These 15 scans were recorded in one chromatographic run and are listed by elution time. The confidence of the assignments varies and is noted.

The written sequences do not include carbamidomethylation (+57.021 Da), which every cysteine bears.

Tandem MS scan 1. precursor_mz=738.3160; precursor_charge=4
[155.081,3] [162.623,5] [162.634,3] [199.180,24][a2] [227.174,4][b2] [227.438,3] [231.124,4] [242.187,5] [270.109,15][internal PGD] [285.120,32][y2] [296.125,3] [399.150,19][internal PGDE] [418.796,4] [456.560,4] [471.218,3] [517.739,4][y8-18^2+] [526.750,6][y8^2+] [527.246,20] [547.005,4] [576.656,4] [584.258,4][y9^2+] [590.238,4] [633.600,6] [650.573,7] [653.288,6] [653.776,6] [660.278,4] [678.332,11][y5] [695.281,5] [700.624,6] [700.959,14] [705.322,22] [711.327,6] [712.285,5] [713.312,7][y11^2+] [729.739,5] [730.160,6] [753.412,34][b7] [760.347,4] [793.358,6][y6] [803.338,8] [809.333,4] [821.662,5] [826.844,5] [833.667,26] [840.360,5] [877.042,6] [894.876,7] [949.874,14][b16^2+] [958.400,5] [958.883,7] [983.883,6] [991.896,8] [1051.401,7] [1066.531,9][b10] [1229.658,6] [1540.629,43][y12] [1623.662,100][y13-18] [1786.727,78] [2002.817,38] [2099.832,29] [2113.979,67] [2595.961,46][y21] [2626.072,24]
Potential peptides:
* LLKPGDEPSEY[Phospho]TDEEDMKDHQKHE, weak, 45%
* LLKPGDEPSEYT[Phospho]DEEDMKDHQKHE, weak, 40%
* LLKPGDEPS[Phospho]EYTDEEDMKDHQKHE, very weak, 5%
The fragments leave the site open.

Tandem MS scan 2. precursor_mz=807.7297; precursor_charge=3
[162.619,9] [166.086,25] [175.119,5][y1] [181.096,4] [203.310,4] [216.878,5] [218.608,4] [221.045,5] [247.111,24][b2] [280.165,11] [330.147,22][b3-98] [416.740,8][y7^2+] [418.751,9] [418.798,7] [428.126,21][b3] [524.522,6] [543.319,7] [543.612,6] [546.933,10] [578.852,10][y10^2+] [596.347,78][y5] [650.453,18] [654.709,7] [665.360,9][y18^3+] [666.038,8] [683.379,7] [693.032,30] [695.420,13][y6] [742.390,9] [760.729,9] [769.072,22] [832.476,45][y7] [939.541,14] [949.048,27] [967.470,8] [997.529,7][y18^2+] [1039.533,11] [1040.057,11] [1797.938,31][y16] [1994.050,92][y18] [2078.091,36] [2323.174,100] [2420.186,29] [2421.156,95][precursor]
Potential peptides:
* VM[Oxidation]T[Phospho]PVTSGKTS[Phospho]PVKHVPQPVR, weak, 50%
* VM[Oxidation]T[Phospho]PVTS[Phospho]GKTSPVKHVPQPVR, very weak, 15%
* VM[Oxidation]T[Phospho]PVTSGKT[Phospho]SPVKHVPQPVR, very weak, 15%
* VM[Oxidation]T[Phospho]PVT[Phospho]SGKTSPVKHVPQPVR, very weak, 10%
The fragments leave the site open.

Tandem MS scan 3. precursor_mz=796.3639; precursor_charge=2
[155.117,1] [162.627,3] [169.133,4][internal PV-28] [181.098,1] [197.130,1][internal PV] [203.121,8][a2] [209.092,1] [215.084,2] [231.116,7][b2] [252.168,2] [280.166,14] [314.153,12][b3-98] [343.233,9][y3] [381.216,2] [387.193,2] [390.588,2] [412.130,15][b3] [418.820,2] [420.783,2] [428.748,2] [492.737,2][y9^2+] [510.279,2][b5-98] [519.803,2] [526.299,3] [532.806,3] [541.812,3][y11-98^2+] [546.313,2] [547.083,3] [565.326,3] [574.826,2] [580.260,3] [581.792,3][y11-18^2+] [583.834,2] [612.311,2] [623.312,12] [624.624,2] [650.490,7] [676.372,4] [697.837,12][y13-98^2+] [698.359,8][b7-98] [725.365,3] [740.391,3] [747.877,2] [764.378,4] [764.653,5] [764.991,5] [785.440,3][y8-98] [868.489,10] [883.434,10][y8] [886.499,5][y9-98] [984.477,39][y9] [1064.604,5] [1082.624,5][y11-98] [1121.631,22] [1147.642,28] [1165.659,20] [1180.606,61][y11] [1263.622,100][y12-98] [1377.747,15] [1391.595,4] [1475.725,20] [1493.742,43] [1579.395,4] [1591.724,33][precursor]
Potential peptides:
* VMT[Phospho]PVTSGKTS[Phospho]PVK, moderate, 75%
* VMT[Phospho]PVTSGKT[Phospho]SPVK, very weak, 20%
The fragments leave the site open.

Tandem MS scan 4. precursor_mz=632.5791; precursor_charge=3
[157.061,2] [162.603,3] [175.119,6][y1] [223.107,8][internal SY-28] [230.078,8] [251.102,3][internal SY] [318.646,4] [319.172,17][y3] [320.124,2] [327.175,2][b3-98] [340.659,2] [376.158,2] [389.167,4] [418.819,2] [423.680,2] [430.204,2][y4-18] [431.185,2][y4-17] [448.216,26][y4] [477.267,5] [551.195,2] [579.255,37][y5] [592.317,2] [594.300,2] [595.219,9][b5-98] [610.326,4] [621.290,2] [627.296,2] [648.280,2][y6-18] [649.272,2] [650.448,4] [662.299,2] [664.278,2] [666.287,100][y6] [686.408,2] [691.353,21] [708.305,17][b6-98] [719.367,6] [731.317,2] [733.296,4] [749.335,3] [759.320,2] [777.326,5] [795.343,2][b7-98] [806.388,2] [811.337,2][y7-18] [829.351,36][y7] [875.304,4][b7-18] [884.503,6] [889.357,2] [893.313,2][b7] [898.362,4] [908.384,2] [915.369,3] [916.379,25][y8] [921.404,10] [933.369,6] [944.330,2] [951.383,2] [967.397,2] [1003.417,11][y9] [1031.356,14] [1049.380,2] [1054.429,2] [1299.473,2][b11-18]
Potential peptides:
* S[Phospho]RTTS[Phospho]LSSSYSMEGSR, very weak, 35%
* S[Phospho]RTT[Phospho]SLSSSYSMEGSR, very weak, 20%
* SRT[Phospho]TS[Phospho]LSSSYSMEGSR, very weak, 15%
* SRT[Phospho]T[Phospho]SLSSSYSMEGSR, very weak, 10%
The fragments leave the site open.
Source protein: Protein NDRG2 (LOC113041674, A0A6P6J6Y2)

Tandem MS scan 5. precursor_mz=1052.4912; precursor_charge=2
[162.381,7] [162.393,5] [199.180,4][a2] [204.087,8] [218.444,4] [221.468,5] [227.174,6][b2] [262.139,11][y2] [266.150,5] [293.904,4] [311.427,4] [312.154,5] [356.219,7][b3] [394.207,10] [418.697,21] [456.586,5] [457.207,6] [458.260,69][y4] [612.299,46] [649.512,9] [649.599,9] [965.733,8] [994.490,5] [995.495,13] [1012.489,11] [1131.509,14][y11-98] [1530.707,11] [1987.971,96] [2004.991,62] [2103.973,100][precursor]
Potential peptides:
* LLEYLDKTSSS[Phospho]EAEPVDK, very weak, 30%
* LLEYLDKTS[Phospho]SSEAEPVDK, very weak, 20%
* LLEYLDKTSS[Phospho]SEAEPVDK, very weak, 20%
* LLEYLDKT[Phospho]SSSEAEPVDK, very weak, 10%
The fragments leave the site open.

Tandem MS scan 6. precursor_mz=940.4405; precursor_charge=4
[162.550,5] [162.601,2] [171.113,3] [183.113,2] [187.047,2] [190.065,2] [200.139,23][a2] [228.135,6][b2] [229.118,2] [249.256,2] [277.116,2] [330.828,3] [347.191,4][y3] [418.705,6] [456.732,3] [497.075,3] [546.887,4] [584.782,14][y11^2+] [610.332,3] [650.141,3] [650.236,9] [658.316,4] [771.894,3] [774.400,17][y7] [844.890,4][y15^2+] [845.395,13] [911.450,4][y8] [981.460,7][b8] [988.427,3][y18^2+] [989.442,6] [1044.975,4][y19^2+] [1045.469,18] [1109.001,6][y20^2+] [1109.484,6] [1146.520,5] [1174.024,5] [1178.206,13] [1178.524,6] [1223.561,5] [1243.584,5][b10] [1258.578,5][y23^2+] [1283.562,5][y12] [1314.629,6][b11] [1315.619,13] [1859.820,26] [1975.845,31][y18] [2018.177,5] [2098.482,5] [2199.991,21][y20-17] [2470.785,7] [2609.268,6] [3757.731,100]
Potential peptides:
* NIFESFKDYVAVEQLDGDNKYDAGEHGLQEAEK, strong, 90%
Bond coverage: 13 of 32
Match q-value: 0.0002
Residues whose order the peaks leave open: N1-I2, F3-D8, Y9-V10, V12-E13, D16-D18, N19-Y21, A23-E25, G27-E30, A31-K33

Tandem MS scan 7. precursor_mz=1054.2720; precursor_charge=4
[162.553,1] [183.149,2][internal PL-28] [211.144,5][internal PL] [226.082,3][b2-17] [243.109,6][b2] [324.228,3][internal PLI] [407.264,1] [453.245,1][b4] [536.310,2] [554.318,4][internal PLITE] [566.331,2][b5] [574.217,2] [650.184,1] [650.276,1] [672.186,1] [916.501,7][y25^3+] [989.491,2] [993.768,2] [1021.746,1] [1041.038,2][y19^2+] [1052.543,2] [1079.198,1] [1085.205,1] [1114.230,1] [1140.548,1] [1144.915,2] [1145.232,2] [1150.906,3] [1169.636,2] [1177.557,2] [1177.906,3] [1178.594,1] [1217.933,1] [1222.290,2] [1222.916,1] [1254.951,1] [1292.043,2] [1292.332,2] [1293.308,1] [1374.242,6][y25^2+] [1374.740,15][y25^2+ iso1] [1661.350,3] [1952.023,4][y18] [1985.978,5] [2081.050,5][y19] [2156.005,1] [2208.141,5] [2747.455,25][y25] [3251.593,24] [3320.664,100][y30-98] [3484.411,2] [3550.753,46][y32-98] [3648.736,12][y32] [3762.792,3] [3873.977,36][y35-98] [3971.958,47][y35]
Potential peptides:
* NQPLITEPS[Phospho]YEDPALEKKETEVEEAAAIIAQRPSNPR, weak, 55%

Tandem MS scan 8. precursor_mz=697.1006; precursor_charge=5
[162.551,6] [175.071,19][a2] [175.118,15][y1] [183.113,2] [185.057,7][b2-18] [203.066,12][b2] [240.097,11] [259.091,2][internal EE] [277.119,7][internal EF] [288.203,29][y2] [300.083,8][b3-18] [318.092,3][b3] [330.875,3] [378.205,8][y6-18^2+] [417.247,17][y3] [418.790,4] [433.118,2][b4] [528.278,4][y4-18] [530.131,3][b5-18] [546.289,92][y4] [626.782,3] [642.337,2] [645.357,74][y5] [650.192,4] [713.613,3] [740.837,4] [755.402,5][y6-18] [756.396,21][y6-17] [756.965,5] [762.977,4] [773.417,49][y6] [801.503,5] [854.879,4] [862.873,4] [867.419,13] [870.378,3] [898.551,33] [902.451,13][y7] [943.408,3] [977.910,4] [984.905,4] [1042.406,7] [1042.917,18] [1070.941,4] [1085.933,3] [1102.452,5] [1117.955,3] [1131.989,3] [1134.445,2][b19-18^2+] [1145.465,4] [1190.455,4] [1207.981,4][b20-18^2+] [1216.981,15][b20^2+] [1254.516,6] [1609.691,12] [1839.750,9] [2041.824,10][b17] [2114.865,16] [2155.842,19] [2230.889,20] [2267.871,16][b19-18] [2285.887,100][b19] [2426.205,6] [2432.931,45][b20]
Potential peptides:
* DSDDDEEVVHVDRDHFMDEFFEQVEEIR, strong, 90%
Bond coverage: 13 of 27
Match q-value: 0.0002
Source protein: Syntaxin-1B (LOC113119657, A0A6P6RH79)
Residues whose order the peaks leave open: D1-S2, D5-M17, D18-E19

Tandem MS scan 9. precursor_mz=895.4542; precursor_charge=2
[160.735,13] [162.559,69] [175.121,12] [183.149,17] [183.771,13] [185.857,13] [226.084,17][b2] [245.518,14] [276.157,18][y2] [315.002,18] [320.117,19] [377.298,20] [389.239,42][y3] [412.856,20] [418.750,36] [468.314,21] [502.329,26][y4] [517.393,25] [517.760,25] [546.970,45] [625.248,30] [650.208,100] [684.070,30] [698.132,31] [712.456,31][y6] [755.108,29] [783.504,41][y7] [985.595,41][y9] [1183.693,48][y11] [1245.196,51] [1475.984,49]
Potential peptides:
* [Gln->pyro-Glu]-QNTLS[Phospho]PTTTAPILLEK, strong, 85%
* [Gln->pyro-Glu]-QNT[Phospho]LSPTTTAPILLEK, very weak, 15%
The fragments leave the site open.
Bond coverage: 8 of 15
Source protein: Diacylglycerol kinase (LOC113105725, A0A6P6PPS4)
Residues whose order the peaks leave open: Q1-N2, T3-S5, P6-T7, P11-I12, E15-K16

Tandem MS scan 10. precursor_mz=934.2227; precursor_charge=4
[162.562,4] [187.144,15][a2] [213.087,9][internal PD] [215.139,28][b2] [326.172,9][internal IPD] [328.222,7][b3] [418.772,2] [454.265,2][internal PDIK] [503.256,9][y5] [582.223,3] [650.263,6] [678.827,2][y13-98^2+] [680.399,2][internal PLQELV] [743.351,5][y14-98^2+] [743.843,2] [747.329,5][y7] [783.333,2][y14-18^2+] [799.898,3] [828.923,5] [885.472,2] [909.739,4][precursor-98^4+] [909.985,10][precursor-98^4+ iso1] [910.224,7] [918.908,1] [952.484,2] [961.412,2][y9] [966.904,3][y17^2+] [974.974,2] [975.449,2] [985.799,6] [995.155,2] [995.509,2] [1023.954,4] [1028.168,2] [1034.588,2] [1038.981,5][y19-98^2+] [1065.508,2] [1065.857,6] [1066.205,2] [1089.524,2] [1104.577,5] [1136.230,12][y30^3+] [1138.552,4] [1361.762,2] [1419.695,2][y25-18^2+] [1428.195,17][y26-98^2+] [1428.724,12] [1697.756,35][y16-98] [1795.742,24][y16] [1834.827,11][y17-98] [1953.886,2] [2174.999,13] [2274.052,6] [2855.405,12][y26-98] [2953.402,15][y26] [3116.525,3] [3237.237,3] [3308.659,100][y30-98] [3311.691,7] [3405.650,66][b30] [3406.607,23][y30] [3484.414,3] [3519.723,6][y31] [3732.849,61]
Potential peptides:
* TLIPDIKPLQELVVELHPDEGRLS[Phospho]VDEDSSGPR, strong, 90%
Bond coverage: 9 of 32
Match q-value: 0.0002
Source protein: Apoptotic chromatin condensation inducer in the nucleus-like (LOC113052127, A0A6P6KJ36)
Residues whose order the peaks leave open: T1-L2, P4-K7, P8-L16, P18-S24, V25-D26, E27-D28, G31-R33

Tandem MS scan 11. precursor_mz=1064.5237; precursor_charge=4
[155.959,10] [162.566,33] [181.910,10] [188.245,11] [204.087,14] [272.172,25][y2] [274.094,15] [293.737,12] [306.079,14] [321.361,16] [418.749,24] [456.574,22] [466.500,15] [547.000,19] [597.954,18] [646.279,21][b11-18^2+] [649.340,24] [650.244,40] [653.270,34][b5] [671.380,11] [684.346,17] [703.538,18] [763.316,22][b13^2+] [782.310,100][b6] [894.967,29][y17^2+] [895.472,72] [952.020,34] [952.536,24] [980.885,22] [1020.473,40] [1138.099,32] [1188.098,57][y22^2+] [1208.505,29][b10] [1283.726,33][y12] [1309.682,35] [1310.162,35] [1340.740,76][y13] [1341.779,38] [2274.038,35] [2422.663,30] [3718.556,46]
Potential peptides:
* S[Phospho]RTLDEPLSETDTLELTDQELFSDVGPSITVSVAEKPR, weak, 40%
* SRT[Phospho]LDEPLSETDTLELTDQELFSDVGPSITVSVAEKPR, very weak, 20%
The fragments leave the site open.

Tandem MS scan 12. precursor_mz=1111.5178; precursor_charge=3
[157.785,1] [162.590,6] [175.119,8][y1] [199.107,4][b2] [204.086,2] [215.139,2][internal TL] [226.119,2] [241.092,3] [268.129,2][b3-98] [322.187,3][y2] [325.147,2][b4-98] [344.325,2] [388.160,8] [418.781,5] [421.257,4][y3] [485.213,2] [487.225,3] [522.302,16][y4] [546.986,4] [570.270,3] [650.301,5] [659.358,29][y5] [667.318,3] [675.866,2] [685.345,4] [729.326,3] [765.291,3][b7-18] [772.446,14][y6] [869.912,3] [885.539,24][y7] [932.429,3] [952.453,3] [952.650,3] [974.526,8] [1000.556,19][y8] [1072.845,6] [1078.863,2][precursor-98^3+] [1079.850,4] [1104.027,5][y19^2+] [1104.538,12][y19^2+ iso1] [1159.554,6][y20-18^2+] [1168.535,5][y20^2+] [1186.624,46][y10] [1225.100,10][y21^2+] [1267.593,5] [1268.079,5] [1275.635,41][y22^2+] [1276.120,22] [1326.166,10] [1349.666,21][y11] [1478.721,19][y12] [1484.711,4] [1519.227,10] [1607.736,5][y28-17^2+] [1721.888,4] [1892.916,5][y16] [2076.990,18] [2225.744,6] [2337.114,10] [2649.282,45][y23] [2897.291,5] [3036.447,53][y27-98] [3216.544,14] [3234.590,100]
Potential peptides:
* TPS[Phospho]GNFVTLEEGKGDLEEYGEDLLHTVFR, strong, 95%
Bond coverage: 18 of 28
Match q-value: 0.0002
Residues whose order the peaks leave open: T1-P2, S3-F6, E11-K13, G14-E17, G20-E21

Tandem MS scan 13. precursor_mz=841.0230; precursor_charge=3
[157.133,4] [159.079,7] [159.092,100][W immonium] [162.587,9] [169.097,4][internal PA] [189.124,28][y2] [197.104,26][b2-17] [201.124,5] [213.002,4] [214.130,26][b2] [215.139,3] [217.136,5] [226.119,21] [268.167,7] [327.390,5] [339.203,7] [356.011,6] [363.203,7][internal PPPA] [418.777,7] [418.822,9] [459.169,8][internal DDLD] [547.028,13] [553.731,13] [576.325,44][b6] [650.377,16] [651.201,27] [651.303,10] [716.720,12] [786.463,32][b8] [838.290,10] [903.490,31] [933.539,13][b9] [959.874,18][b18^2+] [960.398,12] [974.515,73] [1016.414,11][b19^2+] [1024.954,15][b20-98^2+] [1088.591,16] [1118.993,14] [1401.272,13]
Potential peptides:
* GRPPPAPLFGDDS[Phospho]DDADDLDWLG, strong, 90%
Bond coverage: 7 of 22
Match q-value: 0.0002
Source protein: peptidylprolyl isomerase (fkbp15b, A0A6P6PWG4)
Residues whose order the peaks leave open: G1-R2, P3-A6, P7-L8, G10-D18, D20-W21, L22-G23

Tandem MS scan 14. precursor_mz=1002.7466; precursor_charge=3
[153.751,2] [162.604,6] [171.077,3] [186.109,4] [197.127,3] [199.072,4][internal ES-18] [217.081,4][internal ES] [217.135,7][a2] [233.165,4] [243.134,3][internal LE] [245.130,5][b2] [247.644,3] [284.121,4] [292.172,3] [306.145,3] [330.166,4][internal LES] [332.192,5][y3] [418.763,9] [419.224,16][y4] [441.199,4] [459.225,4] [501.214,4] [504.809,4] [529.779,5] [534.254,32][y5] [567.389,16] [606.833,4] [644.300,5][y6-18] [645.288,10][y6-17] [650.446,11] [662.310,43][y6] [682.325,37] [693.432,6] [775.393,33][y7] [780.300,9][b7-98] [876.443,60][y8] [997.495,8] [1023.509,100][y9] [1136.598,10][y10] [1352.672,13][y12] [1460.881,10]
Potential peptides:
* MLS[Phospho]EGS[Phospho]ICEMNLESELFTLQDSNAK, strong, 85%
Bond coverage: 10 of 24
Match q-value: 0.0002
Source protein: Homer protein homolog 3-like isoform X1 (LOC113111933, A0A6P6QH91)
Residues whose order the peaks leave open: M1-L2, S3-E13, S14-E15, N23-K25

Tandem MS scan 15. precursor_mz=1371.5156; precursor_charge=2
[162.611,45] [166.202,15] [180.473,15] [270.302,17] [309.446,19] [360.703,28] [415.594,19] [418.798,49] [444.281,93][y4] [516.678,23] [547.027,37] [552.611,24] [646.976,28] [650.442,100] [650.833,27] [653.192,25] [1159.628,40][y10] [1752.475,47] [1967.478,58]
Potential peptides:
* [Gln->pyro-Glu]-QGSIDS[Phospho]DMEDS[Phospho]DCPYIENVPSIK, very weak, 20%
* [Gln->pyro-Glu]-QGS[Phospho]IDSDMEDS[Phospho]DCPYIENVPSIK, very weak, 20%
* [Gln->pyro-Glu]-QGS[Phospho]IDS[Phospho]DMEDSDCPYIENVPSIK, very weak, 15%
The fragments leave the site open.

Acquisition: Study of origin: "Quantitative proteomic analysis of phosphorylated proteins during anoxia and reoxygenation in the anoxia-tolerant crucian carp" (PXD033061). The material is from Carassius carassius. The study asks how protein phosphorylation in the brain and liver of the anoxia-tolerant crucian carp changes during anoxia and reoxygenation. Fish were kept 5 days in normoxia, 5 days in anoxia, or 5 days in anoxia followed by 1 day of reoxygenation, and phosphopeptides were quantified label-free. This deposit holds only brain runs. Brain tissue lysed, acetone-precipitated, reduced, alkylated and trypsin-digested; phosphopeptides enriched on TiO2; nano-LC C18 50 cm, 180 min gradient; Q Exactive data-dependent top-10 HCD, label-free quantitation. Recorded for this sample: material: brain; extract: phosphopeptides (TiO2 enrichment). Digest: trypsin. Instrument for these spectra: Q Exactive.